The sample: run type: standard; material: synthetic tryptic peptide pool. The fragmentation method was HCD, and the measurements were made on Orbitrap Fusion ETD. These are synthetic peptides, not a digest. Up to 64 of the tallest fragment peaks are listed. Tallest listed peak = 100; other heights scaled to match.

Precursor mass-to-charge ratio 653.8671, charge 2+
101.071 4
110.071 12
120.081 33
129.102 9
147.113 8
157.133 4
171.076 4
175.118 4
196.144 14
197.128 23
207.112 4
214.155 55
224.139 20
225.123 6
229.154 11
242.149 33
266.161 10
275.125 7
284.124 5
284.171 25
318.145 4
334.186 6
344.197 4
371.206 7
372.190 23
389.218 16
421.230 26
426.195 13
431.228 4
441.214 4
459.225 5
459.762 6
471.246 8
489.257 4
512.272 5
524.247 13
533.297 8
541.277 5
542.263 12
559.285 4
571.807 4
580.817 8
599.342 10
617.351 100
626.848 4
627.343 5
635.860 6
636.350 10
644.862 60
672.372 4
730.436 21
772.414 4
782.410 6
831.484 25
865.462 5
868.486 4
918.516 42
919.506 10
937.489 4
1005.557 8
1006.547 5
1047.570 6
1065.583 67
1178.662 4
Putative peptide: QLFSTLPVHHK
Reliability: 0.99
Competing matches: nothing close
Elemental formula: C61H95N17O15; Calculated monoisotopic mass: 1305.7194 Da; Share of listed intensity explained: 81%; Bond coverage: 9 of 10; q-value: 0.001; Order not fixed by the main ion series: P7-V8
Identified fragments:
mz,ion
101.071,a1
110.071,Imm-H
120.081,Imm-F
129.102,y1-H2O
147.113,y1
197.128,internal-PV
214.155,a2
224.139,b2-H2O
225.123,b2-NH3
242.149,b2
266.161,y2-H2O
275.125,internal-HH
284.171,y2
334.186,internal-PVH
371.206,b3-H2O
372.190,b3-NH3
389.218,b3
421.230,y3
459.225,b4-NH3
459.762,y8^2
471.246,internal-PVHH
533.297,y9^2
559.285,b5-H2O
571.807,b10-H2O^2
580.817,b10^2
617.351,y5
644.862,p-H2O^2
672.372,b6-H2O
730.436,y6
831.484,y7
868.486,b8-H2O
918.516,y8
919.506,y8 13C
1005.557,b9-H2O
1006.547,b9-H2O 13C
1047.570,y9-H2O
1065.583,y9
1178.662,y10